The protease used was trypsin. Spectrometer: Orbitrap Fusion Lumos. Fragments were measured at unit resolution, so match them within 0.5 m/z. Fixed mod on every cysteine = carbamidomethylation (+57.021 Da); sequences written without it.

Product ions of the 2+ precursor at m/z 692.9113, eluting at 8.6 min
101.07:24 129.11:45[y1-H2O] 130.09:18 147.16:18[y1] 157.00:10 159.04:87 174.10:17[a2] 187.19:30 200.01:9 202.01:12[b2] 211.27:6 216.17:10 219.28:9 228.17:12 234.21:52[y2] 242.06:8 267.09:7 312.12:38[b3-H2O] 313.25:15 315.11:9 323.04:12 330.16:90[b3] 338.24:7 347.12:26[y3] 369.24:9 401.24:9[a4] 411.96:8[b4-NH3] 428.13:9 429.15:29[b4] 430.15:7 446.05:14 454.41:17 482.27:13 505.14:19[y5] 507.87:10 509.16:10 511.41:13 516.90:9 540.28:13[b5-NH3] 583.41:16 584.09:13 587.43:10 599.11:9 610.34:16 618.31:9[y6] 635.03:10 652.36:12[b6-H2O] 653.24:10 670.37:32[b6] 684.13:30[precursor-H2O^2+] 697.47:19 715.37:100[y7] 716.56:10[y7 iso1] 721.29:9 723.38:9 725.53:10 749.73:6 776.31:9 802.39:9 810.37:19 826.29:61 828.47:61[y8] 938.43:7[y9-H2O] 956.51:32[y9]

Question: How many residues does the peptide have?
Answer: Length: 13 residues.

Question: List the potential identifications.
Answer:
1. NSQVKLPLGTLSK [99%]

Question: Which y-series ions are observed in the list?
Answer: y1, y2, y3, y5, y6, y7, y8 and y9.

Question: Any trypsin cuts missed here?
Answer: 1; cleavage was missed after K5.